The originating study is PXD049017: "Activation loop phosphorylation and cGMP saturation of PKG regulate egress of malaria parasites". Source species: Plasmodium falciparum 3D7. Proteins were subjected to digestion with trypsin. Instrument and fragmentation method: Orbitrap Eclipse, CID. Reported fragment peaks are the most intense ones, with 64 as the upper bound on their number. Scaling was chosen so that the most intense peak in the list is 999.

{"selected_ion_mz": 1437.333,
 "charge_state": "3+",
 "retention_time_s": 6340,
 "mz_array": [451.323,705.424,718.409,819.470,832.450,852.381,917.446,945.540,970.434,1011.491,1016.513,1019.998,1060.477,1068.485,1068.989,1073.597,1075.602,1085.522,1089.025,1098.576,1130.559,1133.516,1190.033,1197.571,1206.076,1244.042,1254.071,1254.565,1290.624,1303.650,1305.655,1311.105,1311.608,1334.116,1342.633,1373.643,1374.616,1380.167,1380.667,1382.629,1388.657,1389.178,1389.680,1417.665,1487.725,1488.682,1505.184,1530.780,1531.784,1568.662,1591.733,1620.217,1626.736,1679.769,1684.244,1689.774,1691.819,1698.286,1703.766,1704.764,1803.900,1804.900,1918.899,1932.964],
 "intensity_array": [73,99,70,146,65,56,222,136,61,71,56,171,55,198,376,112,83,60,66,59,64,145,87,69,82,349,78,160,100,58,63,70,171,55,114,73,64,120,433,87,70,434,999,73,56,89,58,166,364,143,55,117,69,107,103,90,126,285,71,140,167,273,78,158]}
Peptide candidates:
* [TMTpro]-GDQLNIQDDNLC[Carbamidomethyl]IQNEPTSFSQDNENVNAS[Phospho]NK[TMTpro] - 99%
Modified residues: a TMTpro tag on the N-terminus, carbamidomethylation on C12, phosphorylation on S30 and a TMTpro tag on K32
Chemical formula: C162[13C]14H280N47[15N]4O70PS
Calculated monoisotopic mass: 4308.9727 Da
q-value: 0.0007
From protein: AP2 domain transcription factor AP2-O, putative (PF3D7_1143100, Q8IHT5)
Measured neutral mass: 4308.977 Da
Identified fragments: 451.323 y1 +K[TMTpro]; 917.446 y5; 1016.513 y6 +V; 1130.559 y7 +N; 1373.643 y9 +NE; 1488.682 y10 +D; 1703.766 y12 +SQ; 852.381 y12^2+; 1068.485 y16^2+; 1190.033 y18^2+ +NE; 1254.071 y19^2+ +Q; 718.409 b4; 832.450 b5 +N; 945.540 b6 +I; 1073.597 b7 +Q; 1303.650 b9 +DD; 1530.780 b11 +NL; 1803.900 b13 +C[Carbamidomethyl]I; 705.424 y4-H3PO4; 819.470 y5-H3PO4; 1068.989 y16^2+ isotope; 1254.565 y19^2+ isotope; 1704.764 y12 isotope; 1804.900 b13 isotope